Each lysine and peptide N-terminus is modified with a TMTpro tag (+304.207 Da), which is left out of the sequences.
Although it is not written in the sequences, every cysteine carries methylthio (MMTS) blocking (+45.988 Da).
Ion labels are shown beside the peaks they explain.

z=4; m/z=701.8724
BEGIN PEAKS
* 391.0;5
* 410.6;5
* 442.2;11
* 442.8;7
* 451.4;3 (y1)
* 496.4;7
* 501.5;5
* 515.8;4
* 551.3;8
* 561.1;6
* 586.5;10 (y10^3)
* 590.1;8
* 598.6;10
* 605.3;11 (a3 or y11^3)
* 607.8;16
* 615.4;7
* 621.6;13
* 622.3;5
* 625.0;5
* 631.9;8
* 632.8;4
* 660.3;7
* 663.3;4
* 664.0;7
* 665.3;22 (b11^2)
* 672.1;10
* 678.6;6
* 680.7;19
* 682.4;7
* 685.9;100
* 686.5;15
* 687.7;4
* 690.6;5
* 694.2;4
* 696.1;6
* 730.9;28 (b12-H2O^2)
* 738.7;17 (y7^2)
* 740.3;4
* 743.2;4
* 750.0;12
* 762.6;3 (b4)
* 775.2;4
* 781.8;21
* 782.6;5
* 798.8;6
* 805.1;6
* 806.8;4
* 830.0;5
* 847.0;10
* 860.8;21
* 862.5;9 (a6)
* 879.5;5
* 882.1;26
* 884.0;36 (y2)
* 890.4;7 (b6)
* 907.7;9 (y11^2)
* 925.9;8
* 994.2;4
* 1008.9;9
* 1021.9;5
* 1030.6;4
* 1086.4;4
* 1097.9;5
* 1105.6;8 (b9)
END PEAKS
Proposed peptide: SLQEGATGGHSCPQAM(+15.99)KK (confidence 99%)
Modified residues: oxidation on M16
Formula: C99[13C]21H201N27[15N]6O36S3
Calculated mass: 2803.4601 Da
Error: +0.1 ppm
Bonds covered: 8 of 17
Protein match: ALK tyrosine kinase receptor (ALK, Q9UM73)
Protein's organism: Homo sapiens
Measured neutral mass: 2803.460 Da

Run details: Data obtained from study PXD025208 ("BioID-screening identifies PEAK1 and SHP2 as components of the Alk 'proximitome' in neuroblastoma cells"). This one is from Homo sapiens. Conditions of this sample: strain: neuroblastoma cell line expressing inducible ALK-BirA*; material: cells; extract: streptavidin pull-down of biotinylated proteins. The sample was digested using trypsin. The instrument was Orbitrap Fusion Lumos, and the fragmentation method was CID. Fragment masses are of low resolution, good to about 0.5 m/z.